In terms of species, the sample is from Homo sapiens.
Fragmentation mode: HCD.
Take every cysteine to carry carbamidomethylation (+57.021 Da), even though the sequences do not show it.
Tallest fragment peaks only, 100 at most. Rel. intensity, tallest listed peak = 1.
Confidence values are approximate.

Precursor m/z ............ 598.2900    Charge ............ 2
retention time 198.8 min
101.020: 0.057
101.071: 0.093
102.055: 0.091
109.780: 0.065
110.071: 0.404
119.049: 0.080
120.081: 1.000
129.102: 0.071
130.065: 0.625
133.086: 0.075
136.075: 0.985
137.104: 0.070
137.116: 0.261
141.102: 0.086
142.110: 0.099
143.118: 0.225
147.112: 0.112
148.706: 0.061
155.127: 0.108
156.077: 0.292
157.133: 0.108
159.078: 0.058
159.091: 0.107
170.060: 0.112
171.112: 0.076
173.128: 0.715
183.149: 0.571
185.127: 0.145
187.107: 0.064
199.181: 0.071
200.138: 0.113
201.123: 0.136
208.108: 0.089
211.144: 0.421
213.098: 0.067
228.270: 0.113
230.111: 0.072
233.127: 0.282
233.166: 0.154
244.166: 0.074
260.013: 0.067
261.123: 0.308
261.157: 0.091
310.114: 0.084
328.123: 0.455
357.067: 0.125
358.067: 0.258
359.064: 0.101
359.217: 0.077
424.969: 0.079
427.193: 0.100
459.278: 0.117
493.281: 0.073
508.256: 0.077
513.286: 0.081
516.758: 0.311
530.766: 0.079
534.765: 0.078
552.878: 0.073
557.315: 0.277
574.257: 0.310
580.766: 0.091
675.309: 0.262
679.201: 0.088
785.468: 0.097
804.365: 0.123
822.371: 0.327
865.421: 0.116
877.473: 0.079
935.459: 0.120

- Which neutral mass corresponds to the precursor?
  That works out to 1194.565 Da: (m/z − 1.00728) × 2.

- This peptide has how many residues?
  The peptide has 10 residues.

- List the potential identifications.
  YPLFTFVN[+0.9840]GH, probability 0.99

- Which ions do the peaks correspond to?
  imm. H = 110.071 | imm. F = 120.081 | imm. Y = 136.075 | y1 = 156.077 | internal-PL-CO = 183.149 | internal-PL = 211.144 | y2 = 213.098 | a2 = 233.127 | internal-LF-CO = 233.166 | b2 = 261.123 | internal-LF = 261.157 | y3-H2O = 310.114 | y3 = 328.123 | y4 = 427.193 | y9++ = 516.758 | y5 = 574.257 | y6 = 675.309 | y7-H2O = 804.365 | y7 = 822.371 | y8 = 935.459